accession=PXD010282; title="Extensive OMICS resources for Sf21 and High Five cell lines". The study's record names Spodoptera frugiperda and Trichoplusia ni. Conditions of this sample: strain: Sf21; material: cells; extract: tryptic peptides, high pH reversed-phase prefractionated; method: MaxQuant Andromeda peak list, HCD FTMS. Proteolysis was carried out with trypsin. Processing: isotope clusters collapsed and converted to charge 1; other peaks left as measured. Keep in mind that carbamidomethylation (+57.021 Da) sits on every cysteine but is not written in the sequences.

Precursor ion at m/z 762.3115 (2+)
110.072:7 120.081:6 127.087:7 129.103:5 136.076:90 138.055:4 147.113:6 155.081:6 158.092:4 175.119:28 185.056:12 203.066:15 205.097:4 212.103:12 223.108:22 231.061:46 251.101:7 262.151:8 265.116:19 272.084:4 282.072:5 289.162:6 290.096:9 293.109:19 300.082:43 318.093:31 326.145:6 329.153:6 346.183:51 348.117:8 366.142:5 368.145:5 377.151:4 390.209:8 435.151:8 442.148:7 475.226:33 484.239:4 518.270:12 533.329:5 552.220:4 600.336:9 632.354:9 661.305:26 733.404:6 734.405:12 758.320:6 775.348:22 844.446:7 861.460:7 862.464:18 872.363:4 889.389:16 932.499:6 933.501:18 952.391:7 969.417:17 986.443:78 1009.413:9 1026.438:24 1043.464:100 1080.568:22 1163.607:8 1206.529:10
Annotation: [(175.119, "y1 +R"), (289.162, "y2 +N"), (346.183, "y3 +G"), (475.226, "y4 +E"), (661.305, "y5 +W"), (775.348, "y6 +N"), (889.389, "y7 +N"), (986.443, "y8 +P"), (1043.464, "y9 +G"), (1206.529, "y10 +Y"), (231.061, "b2 +DD"), (318.093, "b3 +S"), (158.092, "y1-NH3"), (329.153, "y3-NH3"), (758.320, "y6-NH3"), (872.363, "y7-NH3"), (969.417, "y8-NH3"), (1026.438, "y9-NH3"), (300.082, "b3-H2O"), (203.066, "a2"), (290.096, "a3"), (127.087, "int GP-CO"), (155.081, "int GP"), (212.103, "int PN"), (223.108, "int SY-CO"), (251.101, "int SY"), (326.145, "int PNN"), (136.076, "Y immonium")]
Peptide: DDSYGPNNWEGNR - near certain, 99%
Modifications: none | Formula: C63H86N20O25 | Calculated mass: 1522.6073 Da | Mass error: +0.8 ppm | Explained intensity: 70% | Backbone bonds with an ion: 11 of 12 | Neutral mass: 1522.608 Da | Order not shown by the fragments: none